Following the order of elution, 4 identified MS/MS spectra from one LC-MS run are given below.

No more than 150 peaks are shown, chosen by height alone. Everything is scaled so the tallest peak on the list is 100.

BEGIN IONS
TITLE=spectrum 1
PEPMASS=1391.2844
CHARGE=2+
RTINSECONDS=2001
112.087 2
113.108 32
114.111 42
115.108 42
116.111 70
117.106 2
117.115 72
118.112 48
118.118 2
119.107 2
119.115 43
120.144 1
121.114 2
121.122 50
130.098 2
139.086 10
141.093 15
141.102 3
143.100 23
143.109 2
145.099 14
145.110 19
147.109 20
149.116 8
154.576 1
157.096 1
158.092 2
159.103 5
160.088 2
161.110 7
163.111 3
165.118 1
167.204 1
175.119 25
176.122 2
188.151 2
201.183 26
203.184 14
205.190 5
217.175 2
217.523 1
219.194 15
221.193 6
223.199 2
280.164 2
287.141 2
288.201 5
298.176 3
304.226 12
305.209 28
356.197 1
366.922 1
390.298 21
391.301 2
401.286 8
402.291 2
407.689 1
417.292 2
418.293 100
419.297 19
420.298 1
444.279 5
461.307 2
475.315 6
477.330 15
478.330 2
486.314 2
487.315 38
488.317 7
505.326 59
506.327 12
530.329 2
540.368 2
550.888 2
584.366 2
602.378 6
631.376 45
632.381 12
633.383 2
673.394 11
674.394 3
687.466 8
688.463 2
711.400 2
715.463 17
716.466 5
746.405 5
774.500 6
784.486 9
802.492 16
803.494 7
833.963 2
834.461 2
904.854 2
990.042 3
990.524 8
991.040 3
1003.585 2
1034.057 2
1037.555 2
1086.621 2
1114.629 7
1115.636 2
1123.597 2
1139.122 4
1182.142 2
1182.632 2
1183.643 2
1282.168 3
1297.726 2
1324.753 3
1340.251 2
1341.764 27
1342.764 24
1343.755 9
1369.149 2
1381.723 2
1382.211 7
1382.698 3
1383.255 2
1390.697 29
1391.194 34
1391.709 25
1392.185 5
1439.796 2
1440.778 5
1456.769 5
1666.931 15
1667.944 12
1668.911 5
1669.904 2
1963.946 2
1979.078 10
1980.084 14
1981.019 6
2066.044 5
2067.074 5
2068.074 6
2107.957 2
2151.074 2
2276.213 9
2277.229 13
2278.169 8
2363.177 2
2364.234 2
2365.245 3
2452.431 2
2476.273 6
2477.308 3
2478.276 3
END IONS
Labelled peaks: {"175.12": "y1 +R", "288.20": "y2 +L", "401.29": "y3 +L", "530.33": "y4 +E", "631.38": "y5 +T", "746.41": "y6 +D", "1341.76": "y8 +YK(itraq8)", "1456.77": "y9 +D", "1666.93": "y11 +PI", "833.96": "y11^2", "1979.08": "y14 +PSQ", "990.04": "y14^2", "2276.21": "y17 +PIS", "1182.14": "y18^2 +S", "418.29": "b1 +(itraq8)-L", "505.33": "b2 +S", "602.38": "b3 +P", "715.46": "b4 +I", "802.49": "b5 +S", "1114.63": "b8 +PSQ", "1324.75": "b10 +PI", "1439.80": "b11 +D", "158.09": "y1-17", "487.32": "b2-18", "584.37": "b3-18", "784.49": "b5-18", "390.30": "a1", "477.33": "a2", "687.47": "a4", "774.50": "a5", "280.16": "int SPI-18", "298.18": "int SPI", "711.40": "int DYK(itraq8)", "112.09": "imm. R-17", "305.21": "tag ion", "113.11": "reporter ion", "114.11": "reporter ion", "115.11": "reporter ion", "116.11": "reporter ion", "117.11": "reporter ion", "117.12": "reporter ion", "118.11": "reporter ion", "118.12": "reporter ion", "119.11": "reporter ion", "119.12": "reporter ion", "121.11": "reporter ion", "121.12": "reporter ion", "176.12": "y1 13C", "391.30": "a1 13C", "402.29": "y3 13C", "419.30": "b1 13C", "420.30": "b1 13C2", "478.33": "a2 13C", "488.32": "b2-18 13C", "506.33": "b2 13C", "632.38": "y5 13C", "633.38": "y5 13C2", "716.47": "b4 13C", "803.49": "b5 13C", "834.46": "y11^2 13C", "1115.64": "b8 13C", "1342.76": "y8 13C", "1667.94": "y11 13C", "1980.08": "y14 13C", "2277.23": "y17 13C"}
Rank 1: (itraq8)-LSPISPSQPIDYK(itraq8)DTELLR via the M+1 peak (99%)
Share of listed intensity explained: 68%; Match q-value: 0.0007; Measured neutral mass: 2780.554 Da (M+1 peak)

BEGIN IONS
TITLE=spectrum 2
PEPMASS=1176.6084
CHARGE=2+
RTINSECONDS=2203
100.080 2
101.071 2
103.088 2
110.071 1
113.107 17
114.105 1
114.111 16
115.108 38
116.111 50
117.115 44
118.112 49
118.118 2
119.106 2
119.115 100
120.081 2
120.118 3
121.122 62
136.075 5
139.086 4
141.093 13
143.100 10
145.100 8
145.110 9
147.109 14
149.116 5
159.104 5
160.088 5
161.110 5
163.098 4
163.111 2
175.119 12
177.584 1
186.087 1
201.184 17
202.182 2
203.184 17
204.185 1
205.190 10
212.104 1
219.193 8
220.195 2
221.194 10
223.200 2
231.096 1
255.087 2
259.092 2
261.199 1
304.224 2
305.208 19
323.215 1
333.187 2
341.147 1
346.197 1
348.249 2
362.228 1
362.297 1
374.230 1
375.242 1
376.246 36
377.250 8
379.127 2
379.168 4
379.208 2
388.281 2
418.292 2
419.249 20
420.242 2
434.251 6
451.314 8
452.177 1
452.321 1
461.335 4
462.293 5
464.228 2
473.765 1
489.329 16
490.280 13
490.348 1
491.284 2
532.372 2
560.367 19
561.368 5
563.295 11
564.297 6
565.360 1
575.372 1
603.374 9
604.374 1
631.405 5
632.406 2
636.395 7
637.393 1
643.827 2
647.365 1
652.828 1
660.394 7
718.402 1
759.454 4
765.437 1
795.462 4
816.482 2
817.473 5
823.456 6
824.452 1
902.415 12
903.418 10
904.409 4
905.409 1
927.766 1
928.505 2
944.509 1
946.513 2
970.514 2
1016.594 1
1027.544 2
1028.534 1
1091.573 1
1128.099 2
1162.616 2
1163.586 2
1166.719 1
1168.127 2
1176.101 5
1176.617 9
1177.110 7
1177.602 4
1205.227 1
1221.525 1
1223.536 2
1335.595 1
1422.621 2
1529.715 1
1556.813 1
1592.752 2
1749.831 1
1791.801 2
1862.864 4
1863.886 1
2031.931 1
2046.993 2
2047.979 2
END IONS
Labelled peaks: {"175.12": "y1 +R", "333.19": "y3 +SA", "464.23": "y4 +M", "563.30": "y5 +V", "902.42": "y8 +HSD", "1221.53": "y11 +FGD", "376.25": "b1 +(itraq8)-A", "489.33": "b2 +L", "560.37": "b3 +A", "631.41": "b4 +A", "759.45": "b5 +Q", "816.48": "b6 +G", "1016.59": "b8 +LS", "348.25": "a1", "461.34": "a2", "532.37": "a3", "101.07": "imm. Q", "110.07": "imm. H", "113.11": "reporter ion", "114.11": "reporter ion", "114.11": "reporter ion", "115.11": "reporter ion", "116.11": "reporter ion", "117.12": "reporter ion", "118.11": "reporter ion", "118.12": "reporter ion", "119.11": "reporter ion", "119.12": "reporter ion", "120.12": "reporter ion", "121.12": "reporter ion", "377.25": "b1 13C", "561.37": "b3 13C", "564.30": "y5 13C", "632.41": "b4 13C", "903.42": "y8 13C"}
Rank 1: (itraq8)-ALAAQGLSIFGDHSDVMSAR via the M+2 peak (98%)
Share of listed intensity explained: 58%; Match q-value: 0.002; Measured neutral mass: 2351.202 Da (M+2 peak)

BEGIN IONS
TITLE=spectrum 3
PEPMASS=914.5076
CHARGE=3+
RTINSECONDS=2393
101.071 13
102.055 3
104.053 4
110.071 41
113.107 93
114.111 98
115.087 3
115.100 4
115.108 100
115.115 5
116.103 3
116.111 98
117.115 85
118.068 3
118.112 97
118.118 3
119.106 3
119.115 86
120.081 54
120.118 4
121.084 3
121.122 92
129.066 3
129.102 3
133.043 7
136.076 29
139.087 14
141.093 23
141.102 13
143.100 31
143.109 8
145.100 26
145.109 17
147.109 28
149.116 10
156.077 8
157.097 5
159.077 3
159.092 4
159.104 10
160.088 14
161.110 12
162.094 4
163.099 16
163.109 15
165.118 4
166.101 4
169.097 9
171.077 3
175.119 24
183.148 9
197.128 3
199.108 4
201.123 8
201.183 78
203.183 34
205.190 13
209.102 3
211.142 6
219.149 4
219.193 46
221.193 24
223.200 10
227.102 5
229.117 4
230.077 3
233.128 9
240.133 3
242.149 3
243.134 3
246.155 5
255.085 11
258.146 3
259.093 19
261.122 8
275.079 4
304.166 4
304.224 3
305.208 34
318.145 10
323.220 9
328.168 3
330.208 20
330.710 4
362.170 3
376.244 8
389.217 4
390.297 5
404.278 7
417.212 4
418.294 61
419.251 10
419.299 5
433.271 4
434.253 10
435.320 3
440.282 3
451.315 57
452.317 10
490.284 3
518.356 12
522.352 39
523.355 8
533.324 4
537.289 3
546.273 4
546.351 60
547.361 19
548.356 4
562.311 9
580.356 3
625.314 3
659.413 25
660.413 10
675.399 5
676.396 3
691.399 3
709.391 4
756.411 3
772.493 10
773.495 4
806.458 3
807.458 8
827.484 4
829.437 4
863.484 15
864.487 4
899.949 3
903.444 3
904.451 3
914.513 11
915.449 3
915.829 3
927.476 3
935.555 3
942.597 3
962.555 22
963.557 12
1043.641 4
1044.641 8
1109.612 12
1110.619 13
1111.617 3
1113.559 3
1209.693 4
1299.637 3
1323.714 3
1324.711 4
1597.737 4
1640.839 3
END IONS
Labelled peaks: {"451.32": "y1 +K(itraq8)", "522.35": "y2 +A", "659.41": "y3 +H", "330.21": "y3^2", "772.49": "y4 +L", "942.60": "y6 +GL", "1043.64": "y7 +T", "418.29": "b1 +(itraq8)-L", "546.35": "b2 +Q", "806.46": "b4 +PY", "863.48": "b5 +G", "962.56": "b6 +V", "1109.61": "b7 +F", "1323.71": "b9 +VD", "390.30": "a1", "518.36": "a2", "275.08": "int C(cam)GG", "304.17": "int GVF", "318.15": "int PYG", "362.17": "int FVD", "417.21": "int PYGV", "101.07": "imm. Q", "110.07": "imm. H", "133.04": "imm. C(cam)", "136.08": "imm. Y", "305.21": "tag ion", "113.11": "reporter ion", "114.11": "reporter ion", "115.11": "reporter ion", "115.12": "reporter ion", "116.10": "reporter ion", "116.11": "reporter ion", "117.12": "reporter ion", "118.11": "reporter ion", "118.12": "reporter ion", "119.11": "reporter ion", "119.12": "reporter ion", "120.12": "reporter ion", "121.12": "reporter ion", "330.71": "y3^2 13C", "419.30": "b1 13C", "452.32": "y1 13C", "523.36": "y2 13C", "660.41": "y3 13C", "773.50": "y4 13C", "807.46": "b4 13C", "864.49": "b5 13C", "963.56": "b6 13C", "1044.64": "y7 13C", "1110.62": "b7 13C", "1111.62": "b7 13C2", "1324.71": "b9 13C"}
Rank 1: (itraq8)-LQPYGVFVDC(cam)GGVTGLLHAK(itraq8) via the M+2 peak (99%)
Share of listed intensity explained: 60%; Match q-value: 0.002; Measured neutral mass: 2740.501 Da (M+2 peak)

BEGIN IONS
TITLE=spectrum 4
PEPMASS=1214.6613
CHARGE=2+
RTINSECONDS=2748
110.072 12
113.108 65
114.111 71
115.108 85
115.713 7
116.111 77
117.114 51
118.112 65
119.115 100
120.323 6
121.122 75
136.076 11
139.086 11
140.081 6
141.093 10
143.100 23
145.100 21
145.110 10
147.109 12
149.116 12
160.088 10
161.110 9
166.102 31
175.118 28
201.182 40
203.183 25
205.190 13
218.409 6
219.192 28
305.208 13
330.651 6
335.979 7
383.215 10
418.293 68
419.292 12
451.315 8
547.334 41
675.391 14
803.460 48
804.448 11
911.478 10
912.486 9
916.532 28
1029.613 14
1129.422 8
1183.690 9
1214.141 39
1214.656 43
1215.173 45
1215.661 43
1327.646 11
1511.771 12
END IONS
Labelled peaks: {"175.12": "y1 +R", "383.22": "y3 +HA", "911.48": "y7", "418.29": "b1 +(itraq8)-L", "547.33": "b2 +E", "675.39": "b3 +Q", "916.53": "b5 +QI", "1029.61": "b6 +L", "1183.69": "b8-18", "110.07": "imm. H", "305.21": "tag ion", "113.11": "reporter ion", "114.11": "reporter ion", "115.11": "reporter ion", "116.11": "reporter ion", "117.11": "reporter ion", "118.11": "reporter ion", "119.12": "reporter ion", "121.12": "reporter ion", "419.29": "b1 13C", "912.49": "y7 13C"}
Rank 1: (itraq8)-LEQQILATAQDIQTWHAR via the M+2 peak (95%); or (itraq8)-LEQQILATAQ(deam)DIQTWHAR via the M+1 peak (5%)
Either deamidation, or the instrument picked a heavier isotope.
Share of listed intensity explained: 60%; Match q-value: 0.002; Measured neutral mass: 2427.308 Da (M+2 peak)

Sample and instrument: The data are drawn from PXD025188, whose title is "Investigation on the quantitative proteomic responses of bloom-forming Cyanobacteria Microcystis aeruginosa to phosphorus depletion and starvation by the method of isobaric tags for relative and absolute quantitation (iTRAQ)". Sample species: Microcystis aeruginosa. Enzyme: trypsin. Acquisition: HCD on Q Exactive HF.